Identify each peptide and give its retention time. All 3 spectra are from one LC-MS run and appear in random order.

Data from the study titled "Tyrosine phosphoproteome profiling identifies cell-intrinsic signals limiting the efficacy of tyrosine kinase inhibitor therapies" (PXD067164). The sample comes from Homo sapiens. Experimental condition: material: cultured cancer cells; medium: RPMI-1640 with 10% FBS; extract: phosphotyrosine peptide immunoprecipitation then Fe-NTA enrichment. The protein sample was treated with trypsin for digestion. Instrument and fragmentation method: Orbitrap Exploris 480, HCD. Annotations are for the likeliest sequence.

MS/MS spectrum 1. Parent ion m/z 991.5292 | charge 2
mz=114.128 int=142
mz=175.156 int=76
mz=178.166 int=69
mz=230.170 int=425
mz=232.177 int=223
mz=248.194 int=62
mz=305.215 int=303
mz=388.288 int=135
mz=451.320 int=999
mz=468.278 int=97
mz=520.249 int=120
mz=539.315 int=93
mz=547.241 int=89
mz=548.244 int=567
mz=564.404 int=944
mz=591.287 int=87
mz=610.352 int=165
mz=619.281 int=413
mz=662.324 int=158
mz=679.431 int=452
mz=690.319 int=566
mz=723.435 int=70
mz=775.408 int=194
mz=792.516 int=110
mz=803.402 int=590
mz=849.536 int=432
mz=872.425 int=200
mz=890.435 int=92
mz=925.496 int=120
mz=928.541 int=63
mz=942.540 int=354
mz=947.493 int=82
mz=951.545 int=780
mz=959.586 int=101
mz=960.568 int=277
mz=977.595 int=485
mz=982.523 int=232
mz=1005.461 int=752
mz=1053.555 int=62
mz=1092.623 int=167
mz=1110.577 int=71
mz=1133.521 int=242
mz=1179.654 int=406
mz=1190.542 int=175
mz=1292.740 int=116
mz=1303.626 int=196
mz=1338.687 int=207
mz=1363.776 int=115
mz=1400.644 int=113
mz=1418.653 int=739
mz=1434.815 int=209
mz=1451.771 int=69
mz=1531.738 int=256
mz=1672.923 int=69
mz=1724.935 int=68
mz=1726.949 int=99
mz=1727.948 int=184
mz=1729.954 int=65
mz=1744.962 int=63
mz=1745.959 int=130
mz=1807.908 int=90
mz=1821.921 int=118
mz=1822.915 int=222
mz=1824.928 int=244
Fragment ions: y1 at 451.320 | y2 at 564.404 | y3 at 679.431 | y4 at 792.516 | y5 at 849.536 | y6 at 977.595 | y7 at 1092.623 | y8 at 1179.654 | y9 at 1292.740 | y10 at 1363.776 | y11 at 1434.815 | b1 at 548.244 | b2 at 619.281 | b3 at 690.319 | b4 at 803.402 | b5 at 890.435 | b6 at 1005.461 | b7 at 1133.521 | b8 at 1190.542 | b9 at 1303.626 | b10 at 1418.653 | b11 at 1531.738 | y6-H2O at 959.586 | y6-NH3 at 960.568 | b5-H2O at 872.425 | b10-H2O at 1400.644 | a1 at 520.249 | a2 at 591.287 | a3 at 662.324 | a4 at 775.408 | prec-H3PO4 2+ at 942.540 | prec-H2O 2+ at 982.523 | whole tag at 305.215
Likeliest peptide: [+304.2071]-Y[+79.9663]AALSDQGLDIK[+304.2071], 99%
tR = 96.6 min

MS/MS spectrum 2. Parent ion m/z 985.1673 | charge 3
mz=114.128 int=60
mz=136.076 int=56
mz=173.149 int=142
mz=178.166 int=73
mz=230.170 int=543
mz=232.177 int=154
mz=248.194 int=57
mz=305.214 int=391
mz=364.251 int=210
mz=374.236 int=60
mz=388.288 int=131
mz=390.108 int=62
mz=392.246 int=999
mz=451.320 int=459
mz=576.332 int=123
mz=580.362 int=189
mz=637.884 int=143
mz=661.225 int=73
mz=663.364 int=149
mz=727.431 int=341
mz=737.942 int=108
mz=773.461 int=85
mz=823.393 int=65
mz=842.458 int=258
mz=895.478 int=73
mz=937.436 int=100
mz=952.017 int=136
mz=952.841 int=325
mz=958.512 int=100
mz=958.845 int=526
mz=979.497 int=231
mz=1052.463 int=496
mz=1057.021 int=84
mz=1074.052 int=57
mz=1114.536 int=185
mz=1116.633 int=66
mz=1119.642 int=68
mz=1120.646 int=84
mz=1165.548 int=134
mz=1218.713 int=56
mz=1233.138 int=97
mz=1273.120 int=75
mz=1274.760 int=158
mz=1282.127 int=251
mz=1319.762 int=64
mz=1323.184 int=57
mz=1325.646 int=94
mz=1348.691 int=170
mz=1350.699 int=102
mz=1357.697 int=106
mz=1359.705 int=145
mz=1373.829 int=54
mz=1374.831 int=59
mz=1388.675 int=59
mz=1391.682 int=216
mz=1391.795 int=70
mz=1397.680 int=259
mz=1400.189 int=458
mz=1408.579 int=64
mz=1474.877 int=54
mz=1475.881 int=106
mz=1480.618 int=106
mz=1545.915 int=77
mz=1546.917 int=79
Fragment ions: y1 at 451.320 | y2 at 580.362 | y3 at 727.431 | y4 at 842.458 | y5 at 1274.760 | y5 2+ at 637.884 | y6 at 1373.829 | y7 at 1474.877 | y7 2+ at 737.942 | y8 at 1545.915 | y8 2+ at 773.461 | b1 at 392.246 | b3 at 576.332 | b4 at 663.364 | b5 at 823.393 | b6 at 937.436 | b7 at 1052.463 | b8 at 1165.548 | b9 at 1408.579 | y16-NH3 2+ at 1273.120 | a1 at 364.251 | prec-NH3 3+ at 979.497 | int C[+57.0215]ND at 390.108 | int PSSC[+57.0215]ND at 661.225 | imm Y at 136.076 | whole tag at 305.214 | y6 13C at 1374.831 | y8 13C at 1546.917
Likeliest peptide: [+304.2071]-SPSSC[+57.0215]NDLY[+79.9663]ATVK[+304.2071]DFEK[+304.2071], 99%
tR = 110.2 min

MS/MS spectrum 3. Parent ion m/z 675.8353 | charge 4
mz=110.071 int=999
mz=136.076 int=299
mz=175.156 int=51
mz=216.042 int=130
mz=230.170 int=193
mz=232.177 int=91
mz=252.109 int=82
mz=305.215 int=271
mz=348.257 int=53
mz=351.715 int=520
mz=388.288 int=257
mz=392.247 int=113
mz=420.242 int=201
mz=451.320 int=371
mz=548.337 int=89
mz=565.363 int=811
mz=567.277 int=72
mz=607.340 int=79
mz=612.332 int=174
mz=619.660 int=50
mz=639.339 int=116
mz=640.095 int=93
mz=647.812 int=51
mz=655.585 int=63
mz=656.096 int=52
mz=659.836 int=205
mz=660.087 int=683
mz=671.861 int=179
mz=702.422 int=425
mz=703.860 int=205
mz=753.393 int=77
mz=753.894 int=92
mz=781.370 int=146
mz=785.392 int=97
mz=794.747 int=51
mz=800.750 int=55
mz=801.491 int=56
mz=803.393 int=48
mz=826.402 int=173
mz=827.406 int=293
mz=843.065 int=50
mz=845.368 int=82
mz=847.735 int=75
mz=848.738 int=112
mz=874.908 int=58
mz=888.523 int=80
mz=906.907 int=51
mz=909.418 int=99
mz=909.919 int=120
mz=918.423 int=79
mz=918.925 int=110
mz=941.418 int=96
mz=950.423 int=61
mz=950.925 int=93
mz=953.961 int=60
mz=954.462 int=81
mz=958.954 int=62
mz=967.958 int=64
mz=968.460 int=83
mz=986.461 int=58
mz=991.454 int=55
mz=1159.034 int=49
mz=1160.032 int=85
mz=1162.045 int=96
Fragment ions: y1 at 451.320 | y2 at 565.363 | y3 at 702.422 | y3 2+ at 351.715 | y4 at 801.491 | y5 at 888.523 | y7 2+ at 647.812 | b1 at 420.242 | b2 at 567.277 | b4 at 845.368 | b5 2+ at 639.339 | b6 2+ at 703.860 | b7 2+ at 785.392 | b8 2+ at 906.907 | b9 2+ at 950.423 | y2-NH3 at 548.337 | b4-CH4SO at 781.370 | b9-H2O 2+ at 941.418 | a1 at 392.247 | prec-CH4SO 4+ at 659.836 | int HN at 252.109 | imm H at 110.071 | imm Y at 136.076 | imm Y(ph) at 216.042 | whole tag at 305.215 | b9 2+ 13C at 950.925
Likeliest peptide: [+304.2071]-DM[+15.9949]YDK[+304.2071]EYY[+79.9663]SVHNK[+304.2071], 90% or [+304.2071]-DM[+15.9949]YDK[+304.2071]EY[+79.9663]YSVHNK[+304.2071], 5%
These differ only in where the modification sits.
tR = 54.9 min